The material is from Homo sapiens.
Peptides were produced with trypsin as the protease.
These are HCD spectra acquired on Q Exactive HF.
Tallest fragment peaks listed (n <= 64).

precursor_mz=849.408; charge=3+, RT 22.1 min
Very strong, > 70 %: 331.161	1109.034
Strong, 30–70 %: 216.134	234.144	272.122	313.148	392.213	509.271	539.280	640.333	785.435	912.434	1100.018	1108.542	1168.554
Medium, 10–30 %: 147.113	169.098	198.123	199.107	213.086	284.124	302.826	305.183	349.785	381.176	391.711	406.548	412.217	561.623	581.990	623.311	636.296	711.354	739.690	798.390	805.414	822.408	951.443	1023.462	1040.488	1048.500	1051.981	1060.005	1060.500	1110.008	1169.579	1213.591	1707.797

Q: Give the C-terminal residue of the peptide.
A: K (lysine).

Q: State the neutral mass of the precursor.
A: 2545.202 Da = 3 × (m/z − 1.00728).

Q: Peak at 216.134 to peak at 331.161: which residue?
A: Gap of 115.027 observed, consistent with residue mass 115.027 for aspartate (D).

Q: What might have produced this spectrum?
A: {"SKDPPGEKPAQNEGAQNSATFSASK": 0.99}

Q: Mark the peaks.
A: 147.113: y(1), 169.098: int. PA, 198.123: b(2)-H2O, 199.107: b(2)-NH3, 213.086: int. DP, 216.134: b(2), 234.144: y(2), 284.124: int. PGE, 305.183: y(3), 313.148: b(3)-H2O, 331.161: b(3), 381.176: int. PPGE, 392.213: y(4), 412.217: int. PGEK, 509.271: int. PPGEK, 539.280: y(5), 623.311: y(6)-NH3, 640.333: y(6), 711.354: y(7), 798.390: y(8), 822.408: b(8)-NH3, 912.434: y(9), 1023.462: y(10)-NH3, 1040.488: y(10), 1060.005: y(21)++, 1060.500: y(21)++ isotope, 1100.018: y(22)-NH3++, 1108.542: y(22)++, 1109.034: y(22)++ isotope, 1168.554: y(12), 1707.797: y(17)

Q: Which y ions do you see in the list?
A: y1, y2, y3, y4, y5, y6, y7, y8, y9, y10, y12, y17, y21 and y22.

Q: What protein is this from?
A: Nuclear receptor-interacting protein 1 (NRIP1, P48552), residues 605 to 629.

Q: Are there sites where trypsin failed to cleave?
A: 1 skipped, after K2.